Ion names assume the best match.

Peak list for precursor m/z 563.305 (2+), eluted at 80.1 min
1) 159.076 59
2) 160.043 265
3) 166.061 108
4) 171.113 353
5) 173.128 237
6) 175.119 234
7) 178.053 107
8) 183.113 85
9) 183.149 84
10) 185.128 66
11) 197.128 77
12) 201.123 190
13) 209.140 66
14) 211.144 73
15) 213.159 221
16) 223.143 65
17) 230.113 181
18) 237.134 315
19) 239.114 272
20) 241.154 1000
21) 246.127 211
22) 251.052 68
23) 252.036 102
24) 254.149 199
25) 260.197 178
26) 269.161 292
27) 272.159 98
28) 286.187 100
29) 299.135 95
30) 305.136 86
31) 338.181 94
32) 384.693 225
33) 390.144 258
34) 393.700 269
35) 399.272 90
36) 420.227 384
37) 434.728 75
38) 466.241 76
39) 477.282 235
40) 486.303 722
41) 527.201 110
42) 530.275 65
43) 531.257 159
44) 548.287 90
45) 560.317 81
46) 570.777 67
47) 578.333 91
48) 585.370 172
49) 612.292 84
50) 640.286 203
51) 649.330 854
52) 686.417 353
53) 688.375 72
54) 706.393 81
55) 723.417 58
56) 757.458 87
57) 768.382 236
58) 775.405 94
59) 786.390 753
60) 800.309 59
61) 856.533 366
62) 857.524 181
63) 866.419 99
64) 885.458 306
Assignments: 209.140 internal-VH-CO, 213.159 a2, 223.143 b2-H2O, 230.113 internal-TQ, 237.134 internal-VH, 239.114 internal-HT, 241.154 b2, 260.197 y2, 338.181 internal-VHT, 384.693 y6-H2O++, 390.144 internal-TQC[Carbamidomethyl], 393.700 y6++, 420.227 y3, 466.241 internal-VHTQ, 477.282 b4, 527.201 internal-HTQC[Carbamidomethyl], 530.275 y4-H2O, 531.257 y4-NH3, 548.287 y4, 560.317 b5-H2O, 578.333 b5, 649.330 y5, 688.375 b6-H2O, 706.393 b6, 768.382 y6-H2O, 786.390 y6, 866.419 b7, 885.458 y7
Assignment: [Formyl]-IVVHTQC[Carbamidomethyl]IK, fairly high
Modifications: formylation on the N-terminus and carbamidomethylation on C7
Formula: C49H84N14O14S
Explained intensity: 54%
Protein: Diacylglycerol kinase zeta (Dgkz, Q80UP3)
Measured neutral mass: 1124.595 Da
Order taken from the database: I1-V2, I8-K9

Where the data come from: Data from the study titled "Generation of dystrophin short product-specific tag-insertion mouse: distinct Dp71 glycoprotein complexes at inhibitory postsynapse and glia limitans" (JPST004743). Origin (species): Mus musculus. The digestion used trypsin. Note that the data were acquired on Q Exactive with HCD fragmentation.